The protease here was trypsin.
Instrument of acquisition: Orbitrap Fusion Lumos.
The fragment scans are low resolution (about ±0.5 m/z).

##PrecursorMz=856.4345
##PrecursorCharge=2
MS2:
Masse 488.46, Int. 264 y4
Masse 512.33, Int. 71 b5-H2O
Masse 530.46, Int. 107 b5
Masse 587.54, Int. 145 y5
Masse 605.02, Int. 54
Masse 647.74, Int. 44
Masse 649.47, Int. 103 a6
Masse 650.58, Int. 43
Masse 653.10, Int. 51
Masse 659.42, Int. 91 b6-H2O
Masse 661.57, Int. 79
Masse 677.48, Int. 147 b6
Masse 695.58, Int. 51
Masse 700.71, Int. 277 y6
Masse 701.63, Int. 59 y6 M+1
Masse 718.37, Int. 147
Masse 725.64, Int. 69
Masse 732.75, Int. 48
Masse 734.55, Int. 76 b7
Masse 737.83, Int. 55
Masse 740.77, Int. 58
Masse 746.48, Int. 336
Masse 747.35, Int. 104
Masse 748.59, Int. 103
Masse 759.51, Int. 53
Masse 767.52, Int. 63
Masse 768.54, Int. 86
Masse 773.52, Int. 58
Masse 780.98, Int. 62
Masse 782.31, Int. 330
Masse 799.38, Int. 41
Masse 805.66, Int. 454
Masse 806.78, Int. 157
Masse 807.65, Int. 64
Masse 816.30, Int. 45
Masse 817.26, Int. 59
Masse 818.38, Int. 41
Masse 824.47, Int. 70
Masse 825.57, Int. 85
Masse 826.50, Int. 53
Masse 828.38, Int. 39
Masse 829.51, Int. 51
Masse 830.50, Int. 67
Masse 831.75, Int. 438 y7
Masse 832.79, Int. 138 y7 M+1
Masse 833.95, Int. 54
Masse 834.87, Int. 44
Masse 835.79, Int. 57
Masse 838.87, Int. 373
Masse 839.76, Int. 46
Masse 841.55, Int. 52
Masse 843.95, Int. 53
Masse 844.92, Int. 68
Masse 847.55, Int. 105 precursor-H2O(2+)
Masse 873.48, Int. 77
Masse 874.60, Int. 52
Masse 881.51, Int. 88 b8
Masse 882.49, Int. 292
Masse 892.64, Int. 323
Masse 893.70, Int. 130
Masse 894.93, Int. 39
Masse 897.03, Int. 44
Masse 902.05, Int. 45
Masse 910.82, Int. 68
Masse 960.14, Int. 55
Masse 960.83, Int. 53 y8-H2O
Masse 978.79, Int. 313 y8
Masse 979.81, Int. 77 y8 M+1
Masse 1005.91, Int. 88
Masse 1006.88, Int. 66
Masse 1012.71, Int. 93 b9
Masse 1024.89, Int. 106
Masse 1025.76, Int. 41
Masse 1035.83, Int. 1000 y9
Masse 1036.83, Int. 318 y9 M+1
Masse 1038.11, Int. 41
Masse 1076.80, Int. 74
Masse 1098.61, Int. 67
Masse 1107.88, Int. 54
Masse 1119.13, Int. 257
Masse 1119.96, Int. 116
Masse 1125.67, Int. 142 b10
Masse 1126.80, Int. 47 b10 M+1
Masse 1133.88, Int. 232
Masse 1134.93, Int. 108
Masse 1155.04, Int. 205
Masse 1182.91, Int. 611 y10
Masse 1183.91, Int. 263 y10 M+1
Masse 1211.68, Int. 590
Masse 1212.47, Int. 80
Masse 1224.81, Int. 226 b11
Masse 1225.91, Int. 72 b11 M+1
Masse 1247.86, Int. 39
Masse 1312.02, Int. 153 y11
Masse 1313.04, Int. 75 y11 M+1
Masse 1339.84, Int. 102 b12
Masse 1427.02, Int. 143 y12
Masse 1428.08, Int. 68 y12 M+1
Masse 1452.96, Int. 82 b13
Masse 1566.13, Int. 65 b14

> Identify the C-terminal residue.
That is lysine (K).

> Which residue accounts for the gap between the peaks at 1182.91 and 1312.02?
gap=129.11; residue=glutamate (E); residue mass=129.04

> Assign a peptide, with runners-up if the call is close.
VGEDEFGFMLVDILK
Assignment confidence: 99%

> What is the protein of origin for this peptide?
fructokinase (SELMODRAFT_165981, D8QY61), residues 117 to 131 (shared; other genes: 1).

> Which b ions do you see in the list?
b5, b6, b7, b8, b9, b10, b11, b12, b13 and b14.

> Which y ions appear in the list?
y4, y5, y6, y7, y8, y9, y10, y11 and y12.